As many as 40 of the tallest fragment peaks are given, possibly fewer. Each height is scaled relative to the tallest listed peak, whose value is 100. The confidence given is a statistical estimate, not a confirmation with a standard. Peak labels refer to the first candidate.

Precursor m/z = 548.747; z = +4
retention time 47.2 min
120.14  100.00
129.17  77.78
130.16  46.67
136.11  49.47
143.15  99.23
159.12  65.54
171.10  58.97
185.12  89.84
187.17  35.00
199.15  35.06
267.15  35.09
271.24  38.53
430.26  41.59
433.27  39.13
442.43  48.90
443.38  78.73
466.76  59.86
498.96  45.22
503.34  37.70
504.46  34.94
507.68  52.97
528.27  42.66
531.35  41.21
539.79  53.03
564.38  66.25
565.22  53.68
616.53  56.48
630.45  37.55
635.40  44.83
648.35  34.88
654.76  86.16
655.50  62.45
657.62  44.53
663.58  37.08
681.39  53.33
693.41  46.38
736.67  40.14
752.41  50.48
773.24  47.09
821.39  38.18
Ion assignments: y5 (635.40), y8(2+) (507.68), y9(2+) (564.38), y10(2+) (657.62), y14(3+) (616.53), imm(F) (120.14), imm(W) (159.12)
Proposed sequence: DDDDRDFWIEHIKEC[Carbamidomethyl]AK 98%
Elemental formula: C94H138N26O33S | Explained intensity: 20%

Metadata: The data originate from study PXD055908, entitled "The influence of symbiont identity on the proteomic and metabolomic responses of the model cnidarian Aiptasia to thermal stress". Species sampled: Exaiptasia diaphana. Proteolysis was carried out with trypsin. The instrument in this experiment was Orbitrap Fusion Lumos; ions were fragmented by HCD. Fragments were measured at unit resolution, so match them within 0.5 m/z.